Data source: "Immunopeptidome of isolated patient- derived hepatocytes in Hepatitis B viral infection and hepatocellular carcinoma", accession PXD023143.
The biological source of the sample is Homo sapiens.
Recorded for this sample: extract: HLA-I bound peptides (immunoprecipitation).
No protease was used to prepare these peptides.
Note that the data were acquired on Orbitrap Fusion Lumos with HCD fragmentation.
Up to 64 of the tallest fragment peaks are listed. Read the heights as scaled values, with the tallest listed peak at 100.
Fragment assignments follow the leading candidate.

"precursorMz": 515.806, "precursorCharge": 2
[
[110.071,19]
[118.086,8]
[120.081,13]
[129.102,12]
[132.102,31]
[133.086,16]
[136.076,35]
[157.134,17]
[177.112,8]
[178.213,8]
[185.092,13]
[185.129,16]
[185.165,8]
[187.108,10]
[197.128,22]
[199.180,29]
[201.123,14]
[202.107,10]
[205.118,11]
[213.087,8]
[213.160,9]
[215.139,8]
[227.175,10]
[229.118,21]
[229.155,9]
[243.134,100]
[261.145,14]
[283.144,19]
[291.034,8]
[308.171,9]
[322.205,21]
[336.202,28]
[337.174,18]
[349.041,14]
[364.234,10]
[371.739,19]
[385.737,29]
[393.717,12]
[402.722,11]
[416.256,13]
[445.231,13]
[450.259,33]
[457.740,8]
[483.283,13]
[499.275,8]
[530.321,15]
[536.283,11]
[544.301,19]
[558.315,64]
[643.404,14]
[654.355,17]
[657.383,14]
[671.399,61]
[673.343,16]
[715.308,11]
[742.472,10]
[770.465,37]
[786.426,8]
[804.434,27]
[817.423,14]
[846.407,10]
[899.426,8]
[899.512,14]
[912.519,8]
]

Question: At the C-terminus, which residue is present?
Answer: Residue: leucine or isoleucine (L/I).

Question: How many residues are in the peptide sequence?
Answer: A total of 9 residues.

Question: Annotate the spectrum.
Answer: 110.071 is immonium H | 132.102 is y1 | 185.165 is internal IV-CO | 199.180 is a2 | 201.123 is internal VE-CO | 213.160 is internal IV | 227.175 is b2 | 229.118 is internal VE | 243.134 is y2-H2O | 261.145 is y2 | 308.171 is internal LHG | 336.202 is b6++ | 364.234 is b3 | 385.737 is b7++ | 393.717 is y7-H2O++ | 402.722 is y7++ | 445.231 is internal LHGH | 450.259 is b8++ | 530.321 is a5 | 558.315 is b5 | 643.404 is a6 | 671.399 is b6 | 742.472 is a7 | 770.465 is b7 | 786.426 is y7-H2O | 804.434 is y7 | 899.512 is b8

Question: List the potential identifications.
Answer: LLHGHIVEL
Match probability: 0.99

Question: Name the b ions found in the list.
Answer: b2, b3, b5, b6, b7 and b8.